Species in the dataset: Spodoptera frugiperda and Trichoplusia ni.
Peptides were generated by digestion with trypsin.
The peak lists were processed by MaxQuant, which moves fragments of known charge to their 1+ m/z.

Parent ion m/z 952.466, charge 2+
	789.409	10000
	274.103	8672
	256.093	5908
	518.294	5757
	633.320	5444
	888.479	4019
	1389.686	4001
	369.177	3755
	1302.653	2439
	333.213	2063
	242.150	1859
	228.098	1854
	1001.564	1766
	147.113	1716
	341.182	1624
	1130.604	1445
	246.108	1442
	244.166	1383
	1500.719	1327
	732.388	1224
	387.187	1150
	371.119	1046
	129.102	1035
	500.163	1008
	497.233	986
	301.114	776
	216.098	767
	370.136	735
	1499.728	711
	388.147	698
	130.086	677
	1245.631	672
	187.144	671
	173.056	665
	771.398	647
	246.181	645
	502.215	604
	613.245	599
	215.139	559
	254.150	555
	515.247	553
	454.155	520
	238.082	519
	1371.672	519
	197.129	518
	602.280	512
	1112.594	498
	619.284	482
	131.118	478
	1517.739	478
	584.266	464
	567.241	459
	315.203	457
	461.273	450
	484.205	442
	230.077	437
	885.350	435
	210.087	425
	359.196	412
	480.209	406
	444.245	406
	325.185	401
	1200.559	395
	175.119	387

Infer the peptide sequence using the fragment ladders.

Neutral precursor mass: 1902.917 Da, from m/z 952.466 at charge 2+.

y-ion series, C-terminus onward, starting at 19.018 (water plus a proton):
y1 147.113: +128.095 = K
y2 246.181: +99.068 = V
y3 333.213: +87.032 = S
y4 461.273: +128.060 = Q
y5 518.294: +57.021 = G
y6 633.320: +115.026 = maybe D
y7 732.388: +99.068 = V
y8 789.409: +57.021 = G
y9 888.479: +99.070 = V
y10 1001.564: +113.085 = L/I
y11 1130.604: +129.040 = E
y12 1245.631: +115.027 = D
y13 1302.653: +57.022 = G
y14 1389.686: +87.033 = S
y15 1517.739: +128.053 = Q
Whole peptide (MH+) minus the last y ion: 386.19 = an unassigned stretch

The b ladder begins at 1.007 (a proton) and is read from the N-terminus:
b2 173.056: +172.049 = a mass that would fit D + G
b3 274.103: +101.047 = T
b4 387.187: +113.084 = L/I
b5 515.247: +128.060 = Q
b6 602.280: +87.033 = S

The steps fix [gap 172.049]TLQSGDELVGV[gap 115.026]GQSVK, where a mass stands for residues that they leave open. L stands for leucine or isoleucine, which have the same mass.

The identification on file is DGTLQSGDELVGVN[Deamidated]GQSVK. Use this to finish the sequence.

- DG: calculated 172.048, observed 172.049
- N[Deamidated]: calculated 115.027, observed 115.026
Peptide mass: 1902.917 Da (calculated).

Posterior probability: 0.99
Peak labels:
y1-18: 129.102
y1-17: 130.086
y1: 147.113
b2: 173.056
internal TL-28: 187.144
internal TL-18: 197.129
internal TL: 215.139
internal QS: 216.098
internal LQ: 242.150
a3: 246.108
y2: 246.181
b3-18: 256.093
b3: 274.103
internal N[Deamidated]GQ: 301.114
y3-18: 315.203
y3: 333.213
b4-18: 369.177
b4: 387.187
internal QSGD: 388.147
y4-17: 444.245
y4: 461.273
b5-18: 497.233
b5: 515.247
y5: 518.294
b6-18: 584.266
b6: 602.280
y6: 633.320
y7: 732.388
y8-18: 771.398
y8: 789.409
y9: 888.479
y10: 1001.564
y11-18: 1112.594
y11: 1130.604
y12: 1245.631
y13: 1302.653
y14-18: 1371.672
y14: 1389.686
y15-18: 1499.728
y15-17: 1500.719
y15: 1517.739